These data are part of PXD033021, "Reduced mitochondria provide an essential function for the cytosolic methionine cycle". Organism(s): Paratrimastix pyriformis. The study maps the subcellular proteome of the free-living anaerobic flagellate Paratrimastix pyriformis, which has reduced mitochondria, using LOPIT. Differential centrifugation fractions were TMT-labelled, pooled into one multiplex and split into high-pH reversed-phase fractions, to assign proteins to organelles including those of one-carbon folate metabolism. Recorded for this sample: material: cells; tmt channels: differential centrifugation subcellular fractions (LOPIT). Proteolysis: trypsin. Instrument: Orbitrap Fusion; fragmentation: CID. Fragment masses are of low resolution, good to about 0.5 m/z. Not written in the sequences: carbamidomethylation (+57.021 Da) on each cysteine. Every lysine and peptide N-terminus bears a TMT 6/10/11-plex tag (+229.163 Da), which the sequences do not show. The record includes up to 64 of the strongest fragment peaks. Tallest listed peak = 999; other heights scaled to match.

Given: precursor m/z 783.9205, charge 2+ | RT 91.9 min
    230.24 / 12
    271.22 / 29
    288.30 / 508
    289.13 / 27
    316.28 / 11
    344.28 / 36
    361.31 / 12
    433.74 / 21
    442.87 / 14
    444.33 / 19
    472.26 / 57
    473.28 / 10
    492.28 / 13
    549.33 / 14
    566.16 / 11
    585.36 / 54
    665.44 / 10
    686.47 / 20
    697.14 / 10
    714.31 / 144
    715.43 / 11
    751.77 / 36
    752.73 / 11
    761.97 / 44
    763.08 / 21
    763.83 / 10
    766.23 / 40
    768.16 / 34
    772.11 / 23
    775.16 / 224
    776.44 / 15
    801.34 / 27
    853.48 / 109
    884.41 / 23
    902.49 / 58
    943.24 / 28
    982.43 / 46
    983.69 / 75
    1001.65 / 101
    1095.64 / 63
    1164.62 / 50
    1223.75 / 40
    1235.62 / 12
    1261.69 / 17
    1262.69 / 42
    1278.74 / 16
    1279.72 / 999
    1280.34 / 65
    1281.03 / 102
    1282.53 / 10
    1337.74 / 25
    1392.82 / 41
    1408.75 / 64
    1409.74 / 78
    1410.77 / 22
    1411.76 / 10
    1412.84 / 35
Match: NQLESTVYDLR [high, 99%]
Mods: only the fixed ones; Mass error: +0.8 ppm; Matched intensity: 76%; Bonds covered: 10 of 10; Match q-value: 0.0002; Protein: Hypoxia up-regulated protein 1 (PAPYR_1674, A0ABQ8UYX5); Residues whose order the peaks leave open: none
Identified fragments: 271.22 y2-NH3, 288.30 y2, 344.28 b1, 472.26 b2, 473.28 b2+i, 585.36 b3, 686.47 a4, 714.31 b4, 715.43 b4+i, 775.16 prec-H2O²⁺, 801.34 b5, 853.48 y7, 884.41 b6-H2O, 902.49 b6, 982.43 y8, 983.69 b7-H2O, 1001.65 b7, 1095.64 y9, 1164.62 b8, 1223.75 y10, 1262.69 b9-NH3, 1279.72 b9, 1392.82 b10